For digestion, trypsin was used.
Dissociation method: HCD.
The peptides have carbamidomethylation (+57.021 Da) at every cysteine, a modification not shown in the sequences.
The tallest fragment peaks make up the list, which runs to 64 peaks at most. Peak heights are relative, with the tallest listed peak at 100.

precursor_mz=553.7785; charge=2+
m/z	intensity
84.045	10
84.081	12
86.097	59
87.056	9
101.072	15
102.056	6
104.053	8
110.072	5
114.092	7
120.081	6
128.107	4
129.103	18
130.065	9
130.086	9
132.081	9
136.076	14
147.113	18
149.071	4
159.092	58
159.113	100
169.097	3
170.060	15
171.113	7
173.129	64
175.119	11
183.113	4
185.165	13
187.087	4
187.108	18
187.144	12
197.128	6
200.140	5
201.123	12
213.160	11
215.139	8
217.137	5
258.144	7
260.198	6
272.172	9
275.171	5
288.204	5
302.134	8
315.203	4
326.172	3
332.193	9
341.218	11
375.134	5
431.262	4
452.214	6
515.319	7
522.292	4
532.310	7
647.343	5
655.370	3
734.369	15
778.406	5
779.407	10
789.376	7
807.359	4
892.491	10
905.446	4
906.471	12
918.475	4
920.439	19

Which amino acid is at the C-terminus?
K, that is, lysine.

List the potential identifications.
SVWSDSGIQK
Probability: 0.99

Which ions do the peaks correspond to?
159.113 -> a2, 86.097 -> imm L/I, 159.092 -> imm W, 920.439 -> y8, 187.108 -> b2, 147.113 -> y1, 129.103 -> y1-H2O, 734.369 -> y7, 101.072 -> imm Q, 84.081 -> imm K-NH3, 84.045 -> imm Q-NH3, 130.086 -> y1-NH3, 532.310 -> y5, 258.144 -> y2-NH3, 171.113 -> int. GI, 452.214 -> y8-NH3++, 275.171 -> y2, 647.343 -> y6, 169.097 -> b2-H2O

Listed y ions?
y1, y2, y5, y6, y7 and y8.